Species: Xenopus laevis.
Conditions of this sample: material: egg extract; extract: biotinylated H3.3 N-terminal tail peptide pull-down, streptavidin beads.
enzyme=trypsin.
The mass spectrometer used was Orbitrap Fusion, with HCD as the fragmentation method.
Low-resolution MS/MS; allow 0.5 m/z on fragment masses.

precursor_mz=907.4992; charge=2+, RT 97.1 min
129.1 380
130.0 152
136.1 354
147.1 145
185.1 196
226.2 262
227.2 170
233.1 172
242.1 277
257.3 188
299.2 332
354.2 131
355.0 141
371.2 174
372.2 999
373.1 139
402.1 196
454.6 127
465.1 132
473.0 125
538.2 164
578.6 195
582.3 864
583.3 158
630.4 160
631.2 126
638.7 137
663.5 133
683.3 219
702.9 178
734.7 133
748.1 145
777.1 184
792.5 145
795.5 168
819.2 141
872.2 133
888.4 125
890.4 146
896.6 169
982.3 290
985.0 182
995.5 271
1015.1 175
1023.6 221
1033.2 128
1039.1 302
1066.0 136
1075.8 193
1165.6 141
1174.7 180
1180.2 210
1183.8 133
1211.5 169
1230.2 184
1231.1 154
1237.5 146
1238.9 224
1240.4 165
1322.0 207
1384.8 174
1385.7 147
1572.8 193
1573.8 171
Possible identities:
#1 IQGMFELVNSIPLPQK	0.99
Monoisotopic mass: 1812.9808 Da
Bond coverage: 8 of 15
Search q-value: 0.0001
Residues whose order the peaks leave open: I1-Q2, F5-L7, N9-I11, P12-L13, P14-Q15
Assignments: 129.1 is y1-H2O, 147.1 is y1, 242.1 is b2, 299.2 is b3, 354.2 is y3-H2O, 372.2 is y3, 373.1 is y3 isotope, 582.3 is y5, 583.3 is y5 isotope, 890.4 is a8, 896.6 is y8, 995.5 is y9, 1384.8 is y12, 1385.7 is y12 isotope, 1572.8 is y14, 1573.8 is y14 isotope